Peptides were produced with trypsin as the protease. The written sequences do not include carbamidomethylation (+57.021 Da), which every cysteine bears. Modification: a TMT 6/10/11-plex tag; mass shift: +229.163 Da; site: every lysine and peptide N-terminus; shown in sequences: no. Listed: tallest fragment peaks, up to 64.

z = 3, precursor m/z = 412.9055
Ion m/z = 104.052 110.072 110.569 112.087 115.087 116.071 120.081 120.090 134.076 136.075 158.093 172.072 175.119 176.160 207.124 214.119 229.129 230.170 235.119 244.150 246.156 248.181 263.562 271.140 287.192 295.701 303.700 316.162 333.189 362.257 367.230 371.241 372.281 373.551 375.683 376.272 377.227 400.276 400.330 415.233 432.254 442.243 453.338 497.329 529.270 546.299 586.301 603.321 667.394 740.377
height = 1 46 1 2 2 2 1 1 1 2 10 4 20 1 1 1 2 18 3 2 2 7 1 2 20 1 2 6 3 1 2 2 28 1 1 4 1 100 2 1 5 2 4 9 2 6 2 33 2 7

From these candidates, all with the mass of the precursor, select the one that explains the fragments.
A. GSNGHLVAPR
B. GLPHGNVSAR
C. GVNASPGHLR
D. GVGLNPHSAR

Choice B, GLPHGNVSAR. Match counts for b and y ions: 3 for A, 10 for B, 2 for C and 4 for D.

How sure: near certain
Marked peaks:
110.072  immonium H
112.087  immonium R-NH3
158.093  y(1)-NH3
172.072  int(GN)
175.119  y(1)
207.124  int(PH-CO)
214.119  int(NV)
229.129  y(2)-NH3
230.170  tag ion
235.119  int(PH)
246.156  y(2)
271.140  int(GNV)
287.192  b(1)
316.162  y(3)-NH3
333.189  y(3)
372.281  a(2)
400.276  b(2)
415.233  y(4)-NH3
432.254  y(4)
497.329  b(3)
529.270  y(5)-NH3
546.299  y(5)
603.321  y(6)
740.377  y(7)